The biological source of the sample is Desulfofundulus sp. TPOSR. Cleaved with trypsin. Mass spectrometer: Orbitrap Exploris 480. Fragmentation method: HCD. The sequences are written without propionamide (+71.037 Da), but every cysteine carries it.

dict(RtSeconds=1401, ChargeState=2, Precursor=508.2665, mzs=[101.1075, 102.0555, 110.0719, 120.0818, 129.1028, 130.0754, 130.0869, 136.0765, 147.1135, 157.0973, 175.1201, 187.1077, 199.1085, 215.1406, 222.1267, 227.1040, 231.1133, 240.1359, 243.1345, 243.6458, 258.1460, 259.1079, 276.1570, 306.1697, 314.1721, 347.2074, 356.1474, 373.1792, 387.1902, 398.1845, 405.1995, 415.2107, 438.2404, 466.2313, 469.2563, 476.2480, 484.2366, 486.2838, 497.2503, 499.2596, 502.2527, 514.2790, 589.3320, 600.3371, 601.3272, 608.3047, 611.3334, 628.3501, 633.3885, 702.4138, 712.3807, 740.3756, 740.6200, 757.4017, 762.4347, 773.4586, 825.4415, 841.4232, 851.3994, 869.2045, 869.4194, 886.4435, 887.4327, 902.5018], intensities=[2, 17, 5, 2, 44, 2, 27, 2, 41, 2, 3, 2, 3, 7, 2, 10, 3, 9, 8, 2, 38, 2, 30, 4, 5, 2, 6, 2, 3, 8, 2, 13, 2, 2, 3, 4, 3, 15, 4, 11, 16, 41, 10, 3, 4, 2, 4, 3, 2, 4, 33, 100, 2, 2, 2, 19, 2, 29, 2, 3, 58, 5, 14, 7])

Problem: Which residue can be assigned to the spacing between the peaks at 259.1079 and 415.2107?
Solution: It works out to 156.1028, which fits arginine (R) (residue mass 156.1011).

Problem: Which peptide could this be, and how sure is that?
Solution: (-17.03)-QFRVPEEK
ID confidence: 99%

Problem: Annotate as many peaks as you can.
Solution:
147.1135: y1
276.1570: y2
405.1995: y3
502.2527: y4
601.3272: y5
259.1079: b2
415.2107: b3
514.2790: b4
611.3334: b5
306.1697: b5^2
740.3756: b6
869.4194: b7
129.1028: y1-18
130.0869: y1-17
258.1460: y2-18
387.1902: y3-18
398.1845: b3-17
497.2503: b4-17
231.1133: a2
486.2838: a4
712.3807: a6
841.4232: a7
499.2596: p-18^2
199.1085: internal PE-28
227.1040: internal PE
356.1474: internal PEE
101.1075: imm K
102.0555: imm E
120.0818: imm F

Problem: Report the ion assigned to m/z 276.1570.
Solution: m/z 276.1570 corresponds to y2, i.e. the last 2 residues (EK), charge 1+.